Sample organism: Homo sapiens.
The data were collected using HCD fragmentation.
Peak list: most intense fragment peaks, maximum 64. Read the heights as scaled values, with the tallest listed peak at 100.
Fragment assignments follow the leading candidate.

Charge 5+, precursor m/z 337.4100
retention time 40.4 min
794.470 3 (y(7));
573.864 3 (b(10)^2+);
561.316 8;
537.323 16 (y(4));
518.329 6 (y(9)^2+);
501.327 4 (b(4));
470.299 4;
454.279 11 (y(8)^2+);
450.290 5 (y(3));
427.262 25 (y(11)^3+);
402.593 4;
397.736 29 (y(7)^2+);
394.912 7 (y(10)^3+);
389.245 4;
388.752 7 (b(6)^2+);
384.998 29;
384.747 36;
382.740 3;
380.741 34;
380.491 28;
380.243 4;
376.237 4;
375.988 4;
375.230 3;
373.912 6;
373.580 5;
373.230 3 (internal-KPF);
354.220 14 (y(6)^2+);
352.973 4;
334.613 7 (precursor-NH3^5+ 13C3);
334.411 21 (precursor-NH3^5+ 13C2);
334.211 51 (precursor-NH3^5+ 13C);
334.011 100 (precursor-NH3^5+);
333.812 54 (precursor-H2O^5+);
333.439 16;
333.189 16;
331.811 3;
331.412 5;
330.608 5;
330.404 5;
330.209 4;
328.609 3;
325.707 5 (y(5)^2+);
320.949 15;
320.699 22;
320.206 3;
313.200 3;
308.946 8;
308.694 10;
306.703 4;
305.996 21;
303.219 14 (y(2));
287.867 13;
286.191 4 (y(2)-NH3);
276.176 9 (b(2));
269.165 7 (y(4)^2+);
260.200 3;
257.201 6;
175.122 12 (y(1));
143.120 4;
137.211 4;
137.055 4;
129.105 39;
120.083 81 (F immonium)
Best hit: FKKPFKLSGLSFKR - near certain
Formula: C82H131N21O17; Calculated mass: 1682.0032 Da; Precursor error: +6.2 ppm; Matched intensity: 56%; Cleavages seen: 12 of 13; Protein: MARCKS-related protein (MARCKSL1, P49006); Taxon: Homo sapiens; Residues the ladder does not order: F1-K2